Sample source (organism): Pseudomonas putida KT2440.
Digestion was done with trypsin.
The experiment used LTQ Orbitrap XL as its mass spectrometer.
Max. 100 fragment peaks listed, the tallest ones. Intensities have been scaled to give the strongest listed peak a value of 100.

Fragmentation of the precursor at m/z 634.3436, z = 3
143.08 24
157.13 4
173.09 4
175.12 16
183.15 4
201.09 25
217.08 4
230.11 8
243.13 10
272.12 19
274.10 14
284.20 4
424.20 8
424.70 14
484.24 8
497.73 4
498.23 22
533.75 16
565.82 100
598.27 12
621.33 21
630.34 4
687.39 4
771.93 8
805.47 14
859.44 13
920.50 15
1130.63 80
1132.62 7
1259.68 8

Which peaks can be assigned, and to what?
175.12	y1+ +R
805.47	y6+
920.50	y7+ +D
1130.63	y9+ +PL
565.82	y9++
1259.68	y10+ +E
630.34	y10++
771.93	y13++ +GLL
143.08	b2+ +AA
230.11	b3+ +S
621.33	y10-H2O++
217.08	internal-SE
243.13	internal-LE
274.10	internal-SEG
284.20	internal-GLL

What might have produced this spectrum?
AASEGLLEPLDFNQIKR (prob. 99%)

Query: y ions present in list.
y1, y6, y7, y9, y10 and y13.